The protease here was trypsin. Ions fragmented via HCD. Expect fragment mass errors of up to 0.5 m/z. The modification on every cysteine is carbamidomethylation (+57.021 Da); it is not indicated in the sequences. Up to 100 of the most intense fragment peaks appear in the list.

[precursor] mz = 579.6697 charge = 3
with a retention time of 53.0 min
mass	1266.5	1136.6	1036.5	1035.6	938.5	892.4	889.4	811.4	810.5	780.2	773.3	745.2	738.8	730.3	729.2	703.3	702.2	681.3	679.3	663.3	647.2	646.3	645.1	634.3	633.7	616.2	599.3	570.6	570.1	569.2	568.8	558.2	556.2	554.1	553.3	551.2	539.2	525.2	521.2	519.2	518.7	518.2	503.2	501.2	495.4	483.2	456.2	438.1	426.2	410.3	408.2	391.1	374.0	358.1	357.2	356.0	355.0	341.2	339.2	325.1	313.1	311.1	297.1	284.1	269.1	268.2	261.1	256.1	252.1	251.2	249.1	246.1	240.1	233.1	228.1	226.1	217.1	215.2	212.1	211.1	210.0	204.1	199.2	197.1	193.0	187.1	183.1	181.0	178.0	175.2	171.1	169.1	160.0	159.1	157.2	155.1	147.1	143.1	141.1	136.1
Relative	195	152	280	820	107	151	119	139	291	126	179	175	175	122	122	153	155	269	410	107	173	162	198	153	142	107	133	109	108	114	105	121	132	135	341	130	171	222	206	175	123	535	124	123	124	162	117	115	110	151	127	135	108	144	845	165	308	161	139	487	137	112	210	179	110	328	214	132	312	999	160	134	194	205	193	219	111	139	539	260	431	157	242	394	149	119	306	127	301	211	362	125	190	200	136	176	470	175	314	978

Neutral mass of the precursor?
M = (m/z − 1.00728) × 3 = 1735.987 Da.

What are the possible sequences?
#1 YPGGLLTPQEKPVPLK (prob. 0.99)

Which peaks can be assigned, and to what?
{"136.1": "Y immonium", "147.1": "y1+", "233.1": "a2+", "261.1": "b2+", "339.2": "y3-H2O+", "357.2": "y3+", "358.1": "y3+ 13C", "456.2": "y4+", "518.2": "y9++", "553.3": "y5+", "554.1": "y5+ 13C", "568.8": "y10++", "681.3": "y6+", "738.8": "y14++", "810.5": "y7+", "811.4": "y7+ 13C", "938.5": "y8+", "1035.6": "y9+", "1036.5": "y9+ 13C", "1136.6": "y10+"}